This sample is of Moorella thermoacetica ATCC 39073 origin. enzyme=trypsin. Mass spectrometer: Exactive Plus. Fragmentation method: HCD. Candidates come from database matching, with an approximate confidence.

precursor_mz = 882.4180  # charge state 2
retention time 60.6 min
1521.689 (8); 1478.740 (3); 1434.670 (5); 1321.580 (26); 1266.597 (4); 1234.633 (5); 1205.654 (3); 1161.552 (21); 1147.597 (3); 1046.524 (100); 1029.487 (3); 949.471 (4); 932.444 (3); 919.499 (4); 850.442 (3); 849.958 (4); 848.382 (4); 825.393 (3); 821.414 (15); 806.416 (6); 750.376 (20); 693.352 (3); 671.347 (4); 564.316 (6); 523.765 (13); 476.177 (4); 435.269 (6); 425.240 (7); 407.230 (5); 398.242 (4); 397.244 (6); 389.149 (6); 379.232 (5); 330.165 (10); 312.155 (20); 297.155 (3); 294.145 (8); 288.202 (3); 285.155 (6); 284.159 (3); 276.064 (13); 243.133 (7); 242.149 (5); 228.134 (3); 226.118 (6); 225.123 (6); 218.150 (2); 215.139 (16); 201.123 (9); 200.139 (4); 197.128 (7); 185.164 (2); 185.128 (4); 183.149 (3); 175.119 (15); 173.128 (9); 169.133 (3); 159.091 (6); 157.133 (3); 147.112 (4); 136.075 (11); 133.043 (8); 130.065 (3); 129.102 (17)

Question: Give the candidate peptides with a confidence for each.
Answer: ELSLC(cam)DPQAGEEFLR - firm, 99%

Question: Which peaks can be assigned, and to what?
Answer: [(1046.524, "y9"), (1321.580, "y11"), (1161.552, "y10"), (750.376, "y6"), (312.155, "b3-18"), (215.139, "a2"), (175.119, "y1"), (821.414, "y7"), (276.064, "internal C(cam)D"), (523.765, "y9^2"), (330.165, "b3"), (173.128, "internal LS-28"), (201.123, "internal LS"), (133.043, "immonium C(cam)"), (1521.689, "y13"), (243.133, "b2"), (425.240, "b4-18"), (564.316, "y4"), (435.269, "y3"), (225.123, "b2-18"), (226.118, "internal PQ"), (389.149, "internal LC(cam)D"), (1434.670, "y12"), (476.177, "internal SLC(cam)D"), (949.471, "y8"), (288.202, "y2"), (693.352, "y5"), (297.155, "internal PQA"), (932.444, "y8-17")]

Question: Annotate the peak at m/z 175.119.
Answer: For m/z 175.119, the assignment is y1: the last residue (R), charge 1+.

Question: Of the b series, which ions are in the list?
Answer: b2 and b3.

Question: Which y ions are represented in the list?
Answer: y1, y2, y3, y4, y5, y6, y7, y8, y9, y10, y11, y12 and y13.

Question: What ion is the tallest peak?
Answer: Ion y9 is the peak at m/z 1046.524: the last 9 residues (PQAGEEFLR), charge 1+.